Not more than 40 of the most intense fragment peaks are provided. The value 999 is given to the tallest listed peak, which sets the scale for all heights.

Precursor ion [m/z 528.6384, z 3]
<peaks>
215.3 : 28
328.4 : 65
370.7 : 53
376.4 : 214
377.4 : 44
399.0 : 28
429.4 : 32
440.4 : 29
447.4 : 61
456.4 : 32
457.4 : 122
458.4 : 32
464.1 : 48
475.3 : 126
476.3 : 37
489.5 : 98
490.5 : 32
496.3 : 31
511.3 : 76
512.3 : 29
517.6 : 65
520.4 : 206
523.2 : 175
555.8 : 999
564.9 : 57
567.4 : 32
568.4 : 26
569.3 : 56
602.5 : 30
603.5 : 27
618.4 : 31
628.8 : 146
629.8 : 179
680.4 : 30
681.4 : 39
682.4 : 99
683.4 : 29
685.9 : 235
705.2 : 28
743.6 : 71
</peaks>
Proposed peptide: VDLFPTDIGLHK(tmt), 99%
Mods: a TMT 6/10/11-plex tag on K12; Error: +0.7 ppm; Explained intensity: 46%; Bonds covered: 5 of 11; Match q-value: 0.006; Protein: Protein-glutamine gamma-glutamyltransferase 2 (Tgm2, P21981); Protein's organism: Mus musculus; Neutral mass: 1582.893 Da; Residues the ladder does not order: V1-D2, P5-T6, D7-H11
Interpreted peaks:
<peaks>
215.3 : 28 b2
328.4 : 65 unknown
370.7 : 53 unknown
376.4 : 214 y1
377.4 : 44 y1 13C
399.0 : 28 unknown
429.4 : 32 unknown
440.4 : 29 unknown
447.4 : 61 unknown
456.4 : 32 y6(2+)
457.4 : 122 b4-18 or y10(3+)
458.4 : 32 unknown
464.1 : 48 unknown
475.3 : 126 b4
476.3 : 37 b4 13C
489.5 : 98 unknown
490.5 : 32 unknown
496.3 : 31 unknown
511.3 : 76 unknown
512.3 : 29 unknown
517.6 : 65 unknown
520.4 : 206 unknown
523.2 : 175 unknown
555.8 : 999 y8(2+)
564.9 : 57 unknown
567.4 : 32 unknown
568.4 : 26 unknown
569.3 : 56 unknown
602.5 : 30 unknown
603.5 : 27 unknown
618.4 : 31 unknown
628.8 : 146 y9(2+)
629.8 : 179 unknown
680.4 : 30 unknown
681.4 : 39 unknown
682.4 : 99 unknown
683.4 : 29 unknown
685.9 : 235 unknown
705.2 : 28 unknown
743.6 : 71 unknown
</peaks>

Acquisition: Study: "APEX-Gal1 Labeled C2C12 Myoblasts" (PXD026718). The sample comes from Mus musculus. Sample details: strain: C2C12; material: myoblast cells; treatment: APEX-galectin-1 proximity labeling; extract: streptavidin enrichment of biotinylated proteins. Enzymatic digestion was performed using trypsin. The mass spectrometer used was Orbitrap Fusion, with CID as the fragmentation method. MS2 resolution: low (0.5 m/z tolerance).